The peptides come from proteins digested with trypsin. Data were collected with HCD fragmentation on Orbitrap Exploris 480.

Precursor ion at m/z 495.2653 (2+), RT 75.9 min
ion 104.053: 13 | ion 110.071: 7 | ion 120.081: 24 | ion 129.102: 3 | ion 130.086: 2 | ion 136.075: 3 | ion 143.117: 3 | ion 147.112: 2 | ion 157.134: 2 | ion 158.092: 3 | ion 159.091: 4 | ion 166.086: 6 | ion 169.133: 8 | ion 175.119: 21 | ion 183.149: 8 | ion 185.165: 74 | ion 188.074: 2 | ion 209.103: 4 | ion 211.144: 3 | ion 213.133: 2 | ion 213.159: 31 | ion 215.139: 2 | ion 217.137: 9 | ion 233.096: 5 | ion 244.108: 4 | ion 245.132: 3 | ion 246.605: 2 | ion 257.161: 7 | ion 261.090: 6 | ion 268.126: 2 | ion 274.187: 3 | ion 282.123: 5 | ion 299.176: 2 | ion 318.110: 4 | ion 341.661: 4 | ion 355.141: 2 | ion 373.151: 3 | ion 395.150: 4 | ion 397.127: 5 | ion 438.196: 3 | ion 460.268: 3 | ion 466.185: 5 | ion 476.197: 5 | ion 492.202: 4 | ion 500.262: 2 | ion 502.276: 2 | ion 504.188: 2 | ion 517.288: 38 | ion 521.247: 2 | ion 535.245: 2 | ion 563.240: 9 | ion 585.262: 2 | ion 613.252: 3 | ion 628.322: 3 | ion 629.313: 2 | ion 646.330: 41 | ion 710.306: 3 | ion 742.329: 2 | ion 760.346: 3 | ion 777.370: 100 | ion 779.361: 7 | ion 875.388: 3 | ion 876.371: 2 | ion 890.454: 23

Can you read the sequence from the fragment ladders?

Precursor m/z = 495.2653, charge = 2+, neutral mass = 988.516 Da.

y ladder from the C-terminus, baseline water + proton = 19.018:
y1 175.119: +156.101 = R
y2 274.187: +99.068 = V
y3 460.268: +186.081 = W
y4 517.288: +57.020 = G
y5 646.330: +129.042 = E
y6 777.370: +131.040 = M
y7 890.454: +113.084 = L/I
From the last y ion to the intact peptide (MH+): 99.07 = V

The peptide assignment is VLMEGWVR, for which the calculated mass is 988.516 Da. Caveat: nothing in these steps tells L from I.

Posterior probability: 99%
Annotation: 777.370 [y6+] | 185.165 [a2+] | 646.330 [y5+] | 517.288 [y4+] | 213.159 [b2+] | 890.454 [y7+] | 175.119 [y1+] | 104.053 [Imm-M] | 217.137 [int(LM-CO)] | 257.161 [y2-NH3+] | 261.090 [int(ME)] | 233.096 [int(ME-CO)] | 159.091 [Imm-W] | 244.108 [int(GW)] | 318.110 [int(MEG)] | 274.187 [y2+] | 460.268 [y3+] | 628.322 [y5-H2O+] | 245.132 [int(LM)] | 760.346 [y6-NH3+] | 158.092 [y1-NH3+] | 373.151 [int(EGW)] | 500.262 [y4-NH3+] | 355.141 [int(EGW-H2O)] | 504.188 [int(MEGW)]